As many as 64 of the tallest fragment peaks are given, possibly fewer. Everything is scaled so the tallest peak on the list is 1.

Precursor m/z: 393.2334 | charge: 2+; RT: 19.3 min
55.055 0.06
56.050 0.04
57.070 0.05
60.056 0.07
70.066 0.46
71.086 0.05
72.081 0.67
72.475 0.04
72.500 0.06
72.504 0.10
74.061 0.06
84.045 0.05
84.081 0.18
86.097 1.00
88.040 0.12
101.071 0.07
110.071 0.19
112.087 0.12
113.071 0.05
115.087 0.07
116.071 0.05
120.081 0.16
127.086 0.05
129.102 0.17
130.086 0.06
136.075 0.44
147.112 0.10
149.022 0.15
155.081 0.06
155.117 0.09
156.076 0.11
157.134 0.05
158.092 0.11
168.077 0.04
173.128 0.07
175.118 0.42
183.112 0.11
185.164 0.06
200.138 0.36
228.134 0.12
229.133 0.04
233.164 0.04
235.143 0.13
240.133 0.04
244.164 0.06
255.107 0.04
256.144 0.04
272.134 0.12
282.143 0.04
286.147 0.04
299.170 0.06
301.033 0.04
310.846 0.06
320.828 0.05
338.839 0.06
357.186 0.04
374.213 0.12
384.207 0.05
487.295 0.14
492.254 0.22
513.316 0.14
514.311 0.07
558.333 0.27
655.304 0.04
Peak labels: 175.118 y1 +R, 374.213 y4 +GAA, 487.295 y5 +I, 558.333 y6 +A, 228.134 b2 +NL, 299.170 b3 +A, 158.092 y1-17, 357.186 y4-17, 282.143 b3-17, 200.138 a2, 86.097 Imm-L/I, 112.087 Imm-R-17
Peptide: NLAIGAAR
Confidence: high
Other candidates: nothing close
Modified residues: none
Molecular formula: C33H60N12O10
Intensity explained: 34%
Cleavages seen: 4 of 7
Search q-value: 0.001
From protein: Putative Amylo-alpha-1,6-glucosidase (NITMOv2_2514, A0A0K2GEB6)
Protein's organism: Nitrospira moscoviensis
Precursor neutral mass: 784.452 Da
Residues whose order the peaks leave open: N1-L2, G5-A7

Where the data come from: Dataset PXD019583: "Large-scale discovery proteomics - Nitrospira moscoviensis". organism=Nitrospira moscoviensis. Sample conditions: run type: fraction series; strain: M-1; genome: NZ_CP011801.1; material: cells; medium: NOB mineral salts medium with nitrite; setting: membrane bioreactor, steady state; extract: soluble protein fraction, high pH reversed-phase fractionated; fraction: high pH fraction 3. Digestion protease: trypsin. For these measurements the instrument was Q Exactive.